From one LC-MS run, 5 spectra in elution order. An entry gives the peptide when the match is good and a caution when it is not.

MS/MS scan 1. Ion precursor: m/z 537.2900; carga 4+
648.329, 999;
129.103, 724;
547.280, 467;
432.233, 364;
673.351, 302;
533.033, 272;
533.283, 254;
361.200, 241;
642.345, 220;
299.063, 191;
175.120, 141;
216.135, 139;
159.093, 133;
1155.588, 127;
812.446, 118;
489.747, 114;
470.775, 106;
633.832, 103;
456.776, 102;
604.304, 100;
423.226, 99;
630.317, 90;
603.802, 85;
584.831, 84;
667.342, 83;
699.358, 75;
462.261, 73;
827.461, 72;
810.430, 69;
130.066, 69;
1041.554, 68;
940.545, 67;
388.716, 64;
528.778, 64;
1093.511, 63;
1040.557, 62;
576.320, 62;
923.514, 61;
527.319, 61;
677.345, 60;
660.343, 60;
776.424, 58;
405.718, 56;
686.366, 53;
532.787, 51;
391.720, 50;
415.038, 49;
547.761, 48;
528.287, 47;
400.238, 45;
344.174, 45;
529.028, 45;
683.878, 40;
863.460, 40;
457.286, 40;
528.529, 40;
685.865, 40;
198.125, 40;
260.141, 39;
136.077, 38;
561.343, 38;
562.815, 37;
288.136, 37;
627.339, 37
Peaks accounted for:
- y1, 175.120
- y2, 361.200
- y3, 547.280
- y4, 648.329
- y5, 776.424
- y5++, 388.716
- y6, 863.460
- y6++, 432.233
- y7++, 489.747
- y8, 1093.511
- y9++, 603.802
- y10++, 660.343
- y15+++, 673.351
- b4, 528.287
- b6, 827.461
- b7, 940.545
- b7++, 470.775
- b8++, 527.319
- b9++, 584.831
- b10++, 642.345
- b11++, 685.865
- y2-NH3, 344.174
- y4-H2O, 630.317
- y6-H2O++, 423.226
- b6-NH3, 810.430
- b6-NH3++, 405.718
- b7-NH3, 923.514
- b7-NH3++, 462.261
- b9-NH3++, 576.320
- b10-NH3++, 633.832
- b11-NH3++, 677.345
- precursor-H2O++++, 532.787
- precursor-NH3++++, 533.033
- internal SK-H2O, 198.125
- internal SK, 216.135
- internal TW-CO, 260.141
- internal TW, 288.136
- W immonium, 159.093
- precursor-NH3++++ isotope, 533.283
- y9++ isotope, 604.304
- b11++ isotope, 686.366
Shortlist:
1) KNERLWLLDDSKTWWR 99%
Chemical formula: C99H148N28O26 | Protein's organism: Homo sapiens

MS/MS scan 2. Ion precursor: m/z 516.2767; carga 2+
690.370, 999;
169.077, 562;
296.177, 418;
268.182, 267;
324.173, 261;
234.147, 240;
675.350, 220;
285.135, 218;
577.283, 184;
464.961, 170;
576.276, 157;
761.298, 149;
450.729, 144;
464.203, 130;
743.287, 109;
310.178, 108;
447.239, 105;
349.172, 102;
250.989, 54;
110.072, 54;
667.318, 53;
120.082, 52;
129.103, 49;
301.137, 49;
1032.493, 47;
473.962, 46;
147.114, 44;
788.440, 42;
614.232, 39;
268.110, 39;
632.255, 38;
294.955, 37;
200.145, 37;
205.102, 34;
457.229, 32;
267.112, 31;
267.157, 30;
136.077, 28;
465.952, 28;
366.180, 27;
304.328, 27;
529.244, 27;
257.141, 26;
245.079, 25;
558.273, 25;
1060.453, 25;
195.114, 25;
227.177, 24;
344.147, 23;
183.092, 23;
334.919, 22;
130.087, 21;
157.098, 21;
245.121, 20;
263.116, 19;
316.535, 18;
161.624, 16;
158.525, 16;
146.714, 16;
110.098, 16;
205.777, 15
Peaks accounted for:
- y1, 147.114
- y2, 234.147
- y3, 349.172
- y4, 464.203
- y5, 577.283
- y6, 690.370
- y1-H2O, 129.103
- y1-NH3, 130.087
- b2-H2O, 324.173
- internal LDD, 344.147
- internal LLDD, 457.229
Shortlist:
1) [Acetyl]-LWLLDDSK 99%
Chemical formula: C48H74N10O15
Apparently also in the isolation window: FHTMDELVEHYK, 3+, precursor 516.91. Ions: b2 285.135, y2 310.178, y3 447.239, b5 632.255, y5 675.350, b6 761.298, y6 788.440

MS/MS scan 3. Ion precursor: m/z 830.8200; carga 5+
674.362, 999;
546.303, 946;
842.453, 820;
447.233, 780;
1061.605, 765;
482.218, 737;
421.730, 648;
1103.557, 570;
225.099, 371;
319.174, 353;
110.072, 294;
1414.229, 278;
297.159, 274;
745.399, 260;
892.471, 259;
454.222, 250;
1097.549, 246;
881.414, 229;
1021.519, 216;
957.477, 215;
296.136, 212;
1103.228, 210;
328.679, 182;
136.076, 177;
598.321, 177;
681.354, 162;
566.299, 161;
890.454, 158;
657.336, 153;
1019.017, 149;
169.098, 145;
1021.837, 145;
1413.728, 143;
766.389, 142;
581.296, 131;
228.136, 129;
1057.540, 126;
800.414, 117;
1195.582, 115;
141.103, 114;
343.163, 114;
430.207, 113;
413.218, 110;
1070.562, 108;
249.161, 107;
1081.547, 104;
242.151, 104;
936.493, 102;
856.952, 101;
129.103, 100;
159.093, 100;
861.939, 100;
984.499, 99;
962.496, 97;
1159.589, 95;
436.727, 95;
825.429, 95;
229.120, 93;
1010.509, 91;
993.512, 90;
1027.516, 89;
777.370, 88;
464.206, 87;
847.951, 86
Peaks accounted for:
- y3, 319.174
- y4, 447.233
- y5, 546.303
- y6, 674.362
- y7, 745.399
- y8, 842.453
- y8++, 421.730
- y9, 957.477
- y10, 1070.562
- y15++, 861.939
- y18++, 1019.017
- b2, 225.099
- b3, 296.136
- b4, 482.218
- b7, 777.370
- b8, 890.454
- b10++, 566.299
- b12++, 681.354
- b14++, 800.414
- b15++, 856.952
- b16++, 892.471
- b18++, 993.512
- b20++, 1057.540
- b28+++, 1027.516
- b30+++, 1103.557
- b32+++, 1159.589
- y4-NH3, 430.207
- y6-NH3, 657.336
- y6-H2O++, 328.679
- y8-NH3, 825.429
- y8-NH3++, 413.218
- y18-NH3++, 1010.509
- b4-H2O, 464.206
- b8-H2O++, 436.727
- b15-H2O++, 847.951
- b18-H2O++, 984.499
- a4, 454.222
- internal PA-CO, 141.103
- internal PA, 169.098
- internal QV, 228.136
- internal LD, 229.120
- internal LQ, 242.151
- internal PAQ, 297.159
- H immonium, 110.072
- W immonium, 159.093
Shortlist:
1) HSAWPPTLLQMVHTLASN[Deamidated]GANSIWEHSLLDPAQVQSGR 95%
Chemical formula: C183H281N53O56S | Protein's organism: Homo sapiens

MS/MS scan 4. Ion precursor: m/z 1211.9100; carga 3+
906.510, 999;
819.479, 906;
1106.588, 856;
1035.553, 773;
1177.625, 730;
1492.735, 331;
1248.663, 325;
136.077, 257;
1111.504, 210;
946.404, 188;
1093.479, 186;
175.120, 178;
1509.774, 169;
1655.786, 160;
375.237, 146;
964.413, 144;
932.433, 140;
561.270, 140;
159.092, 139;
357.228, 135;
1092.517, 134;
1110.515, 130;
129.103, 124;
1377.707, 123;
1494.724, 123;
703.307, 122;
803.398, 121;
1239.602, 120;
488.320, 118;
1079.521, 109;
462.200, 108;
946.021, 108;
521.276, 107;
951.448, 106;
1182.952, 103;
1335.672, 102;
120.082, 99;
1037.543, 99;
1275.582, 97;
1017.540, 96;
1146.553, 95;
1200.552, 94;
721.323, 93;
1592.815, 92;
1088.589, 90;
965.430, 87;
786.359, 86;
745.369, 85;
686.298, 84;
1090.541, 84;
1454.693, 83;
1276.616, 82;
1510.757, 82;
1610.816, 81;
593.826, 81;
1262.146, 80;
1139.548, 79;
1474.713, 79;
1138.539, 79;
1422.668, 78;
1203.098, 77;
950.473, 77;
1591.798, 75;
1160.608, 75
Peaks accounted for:
- y1, 175.120
- y3, 375.237
- y4, 488.320
- y7, 819.479
- y8, 906.510
- y9, 1035.553
- y10, 1106.588
- y11, 1177.625
- y12, 1248.663
- y13, 1377.707
- y14, 1492.735
- y15, 1591.798
- y24++, 1335.672
- b7, 721.323
- b9, 964.413
- y3-H2O, 357.228
- y9-H2O, 1017.540
- y10-H2O, 1088.589
- y11-NH3, 1160.608
- y14-H2O, 1474.713
- b7-H2O, 703.307
- b9-H2O, 946.404
- b10-H2O, 1093.479
- internal PSNY, 462.200
- internal PSNYV, 561.270
- F immonium, 120.082
- Y immonium, 136.077
- W immonium, 159.092
Shortlist:
1) GSYN[Deamidated]GQIGWFPSNYVLEEVDEAAAESPSFLSLR 80%
2) GSYNGQ[Deamidated]IGWFPSNYVLEEVDEAAAESPSFLSLR 10%
These differ only in where the modification sits.
Protein's organism: Homo sapiens

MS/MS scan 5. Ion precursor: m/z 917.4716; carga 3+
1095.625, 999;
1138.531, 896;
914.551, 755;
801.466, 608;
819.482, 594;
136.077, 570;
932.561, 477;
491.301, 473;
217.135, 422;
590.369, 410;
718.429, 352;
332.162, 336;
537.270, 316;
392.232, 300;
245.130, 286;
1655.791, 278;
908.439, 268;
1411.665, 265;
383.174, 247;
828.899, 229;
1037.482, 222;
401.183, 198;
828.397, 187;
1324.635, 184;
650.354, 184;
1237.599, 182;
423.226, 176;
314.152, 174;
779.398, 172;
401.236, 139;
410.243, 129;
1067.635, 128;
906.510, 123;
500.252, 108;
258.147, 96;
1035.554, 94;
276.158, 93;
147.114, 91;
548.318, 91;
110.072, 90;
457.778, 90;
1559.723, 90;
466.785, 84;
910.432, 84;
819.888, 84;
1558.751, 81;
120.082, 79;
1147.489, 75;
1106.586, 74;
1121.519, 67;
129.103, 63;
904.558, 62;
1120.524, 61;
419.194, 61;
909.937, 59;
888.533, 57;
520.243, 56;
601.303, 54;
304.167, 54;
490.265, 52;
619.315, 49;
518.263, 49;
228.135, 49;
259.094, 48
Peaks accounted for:
- y1, 147.114
- y2, 276.158
- y3, 423.226
- y4, 537.270
- y5, 650.354
- y6, 779.398
- y7, 908.439
- y8, 1037.482
- y9, 1138.531
- y10, 1237.599
- y11, 1324.635
- y12, 1411.665
- y13, 1558.751
- y14, 1655.791
- y14++, 828.397
- y15++, 909.937
- b3, 392.232
- b4, 491.301
- b5, 590.369
- b6, 718.429
- b7, 819.482
- b7++, 410.243
- b8, 932.561
- b8++, 466.785
- b9, 1095.625
- b9++, 548.318
- y1-H2O, 129.103
- y2-H2O, 258.147
- y4-NH3, 520.243
- y9-H2O, 1120.524
- y14-NH3++, 819.888
- b7-H2O, 801.466
- b7-H2O++, 401.236
- b8-H2O, 914.551
- b8-H2O++, 457.778
- a9, 1067.635
- internal PF-CO, 217.135
- internal VQ, 228.135
- internal PF, 245.130
- internal EE, 259.094
- internal PFS-H2O, 314.152
- internal PFS, 332.162
- internal PFSS, 419.194
- internal PFSSV, 518.263
- internal PFSSVT, 619.315
- H immonium, 110.072
- F immonium, 120.082
- Y immonium, 136.077
- y14++ isotope, 828.899
- y15++ isotope, 910.432
- y9-H2O isotope, 1121.519
Shortlist:
1) [Acetyl]-VLHVVQTLYPFSSVTEEELNFEK 99%
Chemical formula: C127H192N28O40 | Protein's organism: Homo sapiens

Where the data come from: Origin (species): Homo sapiens. Proteins were digested with trypsin. Precursor fragmentation: HCD.